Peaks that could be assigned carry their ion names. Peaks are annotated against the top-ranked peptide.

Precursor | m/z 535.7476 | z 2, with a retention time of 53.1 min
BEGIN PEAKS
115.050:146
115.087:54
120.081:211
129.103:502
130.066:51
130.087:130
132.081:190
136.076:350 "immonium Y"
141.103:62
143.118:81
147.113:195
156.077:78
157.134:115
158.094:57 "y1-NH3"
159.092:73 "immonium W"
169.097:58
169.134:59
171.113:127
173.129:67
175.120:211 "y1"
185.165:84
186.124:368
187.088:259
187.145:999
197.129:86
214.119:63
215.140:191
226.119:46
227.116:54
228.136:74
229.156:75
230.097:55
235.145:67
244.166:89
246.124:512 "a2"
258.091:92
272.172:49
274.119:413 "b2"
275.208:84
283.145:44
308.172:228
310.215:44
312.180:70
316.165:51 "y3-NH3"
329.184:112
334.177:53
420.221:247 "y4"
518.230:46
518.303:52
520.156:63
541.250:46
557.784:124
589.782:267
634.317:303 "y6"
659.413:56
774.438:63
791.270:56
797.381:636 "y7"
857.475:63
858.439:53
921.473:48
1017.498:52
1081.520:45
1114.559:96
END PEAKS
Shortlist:
1. SWYVDSTGR (confidence 98%)
Modifications: none
Molecular formula: C47H67N13O16
Theoretical neutral mass: 1069.4829 Da
Mass error: -2.1 ppm
Share of listed intensity explained: 30%
Backbone bonds with an ion: 4 of 8
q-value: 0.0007
Precursor neutral mass: 1069.481 Da
Residues the ladder does not order: S1-W2, V4-D5, S6-G8
Likely also present: TLNVPC(cam)M(ox)DAEALKK (3+), giving 147.11 -> y1; 215.14 -> b2; 275.21 -> y2; 329.18 -> b3; 659.41 -> y6; 774.44 -> y7; 921.47 -> y8

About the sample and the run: The sample comes from Bombyx mori. Digestion: trypsin. Spectra from Orbitrap Exploris 480, fragmentation method HCD.